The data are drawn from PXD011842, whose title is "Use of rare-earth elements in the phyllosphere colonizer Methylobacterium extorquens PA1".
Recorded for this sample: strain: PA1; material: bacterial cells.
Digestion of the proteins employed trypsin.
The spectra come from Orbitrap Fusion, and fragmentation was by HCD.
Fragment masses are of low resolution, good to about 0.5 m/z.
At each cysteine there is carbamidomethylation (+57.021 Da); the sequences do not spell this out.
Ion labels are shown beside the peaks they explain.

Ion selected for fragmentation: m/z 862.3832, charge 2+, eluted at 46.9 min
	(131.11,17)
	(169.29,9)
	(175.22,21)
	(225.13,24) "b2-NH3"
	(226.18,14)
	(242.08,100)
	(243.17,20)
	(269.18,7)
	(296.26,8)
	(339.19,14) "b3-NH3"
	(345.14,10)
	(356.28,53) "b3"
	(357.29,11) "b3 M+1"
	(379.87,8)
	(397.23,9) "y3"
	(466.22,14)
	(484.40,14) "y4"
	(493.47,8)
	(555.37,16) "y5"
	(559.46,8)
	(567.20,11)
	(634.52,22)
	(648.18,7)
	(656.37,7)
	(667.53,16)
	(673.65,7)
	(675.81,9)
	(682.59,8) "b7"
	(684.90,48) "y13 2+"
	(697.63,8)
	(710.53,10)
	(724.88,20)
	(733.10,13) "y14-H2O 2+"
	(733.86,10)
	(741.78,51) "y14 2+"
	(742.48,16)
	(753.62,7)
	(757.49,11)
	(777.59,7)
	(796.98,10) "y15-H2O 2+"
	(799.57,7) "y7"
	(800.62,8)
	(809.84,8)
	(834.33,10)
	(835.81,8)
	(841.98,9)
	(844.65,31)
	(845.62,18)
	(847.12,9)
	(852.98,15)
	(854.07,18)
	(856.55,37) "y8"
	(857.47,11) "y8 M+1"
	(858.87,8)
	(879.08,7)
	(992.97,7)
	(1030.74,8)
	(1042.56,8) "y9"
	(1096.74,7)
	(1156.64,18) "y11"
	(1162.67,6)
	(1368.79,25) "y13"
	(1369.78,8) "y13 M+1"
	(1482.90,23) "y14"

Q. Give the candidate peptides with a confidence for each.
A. IQNPDGGWGEDASSYK [0.99]

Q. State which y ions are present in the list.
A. y3, y4, y5, y7, y8, y9, y11, y13 and y14.

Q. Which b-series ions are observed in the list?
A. b3 and b7.

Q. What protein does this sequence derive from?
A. Squalene--hopene cyclase (shc, A0A1S1NYH7), residues 554 to 569.